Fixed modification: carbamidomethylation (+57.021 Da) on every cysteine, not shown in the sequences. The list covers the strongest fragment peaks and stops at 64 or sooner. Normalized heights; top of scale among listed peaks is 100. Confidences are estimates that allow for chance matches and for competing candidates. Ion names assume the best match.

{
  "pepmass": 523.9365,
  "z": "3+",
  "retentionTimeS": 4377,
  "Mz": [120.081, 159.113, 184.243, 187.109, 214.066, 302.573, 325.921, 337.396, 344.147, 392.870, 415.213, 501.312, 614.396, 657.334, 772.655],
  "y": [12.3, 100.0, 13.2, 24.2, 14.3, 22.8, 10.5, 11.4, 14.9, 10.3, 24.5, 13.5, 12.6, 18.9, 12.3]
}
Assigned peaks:
  657.334 y5+
  187.109 b2+
  415.213 b4+
  159.113 a2+
  344.147 int(VED)
Leading candidate: SVVEDVNAVLEHMK (uncertain)

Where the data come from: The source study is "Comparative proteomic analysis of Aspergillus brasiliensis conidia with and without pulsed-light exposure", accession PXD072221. The specimen is from Aspergillus brasiliensis CBS 101740. Proteins briefly migrated in SDS-PAGE, excised as a single band, cysteines alkylated, trypsin digested; label-free LC-MS/MS on a Q Exactive HF. Conditions of this sample: strain: CBS 101740; material: conidia; treatment: untreated control; dose: 0 J/cm2. Protease used: trypsin. The experiment used Q Exactive HF as its mass spectrometer.